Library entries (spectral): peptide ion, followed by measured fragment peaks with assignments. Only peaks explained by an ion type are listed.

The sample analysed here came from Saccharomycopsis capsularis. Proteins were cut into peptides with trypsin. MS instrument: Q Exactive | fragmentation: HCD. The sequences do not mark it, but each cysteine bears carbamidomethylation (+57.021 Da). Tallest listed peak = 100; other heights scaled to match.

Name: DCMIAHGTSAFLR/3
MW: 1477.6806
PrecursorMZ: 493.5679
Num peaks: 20
104.053 16 M immonium
110.071 100 H immonium
120.080 80 F immonium
159.077 23 internal-GT
175.118 39 y1+
181.109 12 internal-AH-CO
195.088 18 internal-HG
209.102 30 internal-AH
217.135 36 internal-MI-CO
245.132 11 internal-MI
248.070 12 a2+
276.064 40 b2+
435.735 14 y8-H2O++
444.737 72 y8++
480.255 21 y9++
536.794 16 y10++
593.337 17 y5+
694.386 11 y6+
751.406 74 y7+
888.457 13 y8+
How sure: 0.99

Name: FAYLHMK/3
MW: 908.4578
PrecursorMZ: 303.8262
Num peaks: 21
110.071 12 H immonium
120.080 100 F immonium
129.102 7 y1-H2O+
130.086 4 y1-NH3+
136.075 44 Y immonium
147.112 6 y1+
191.117 3 a2+
207.112 17 internal-AY-CO
223.154 2 internal-LH-CO
235.106 2 internal-AY
241.111 1 internal-HM-CO
251.149 14 internal-LH
260.141 1 y2-H2O+
269.105 8 internal-HM
278.152 7 y2+
346.182 2 y5++
382.189 5 internal-LHM
414.212 4 internal-YLH
415.211 8 y3+
528.294 7 y4+
691.360 2 y5+
How sure: 0.99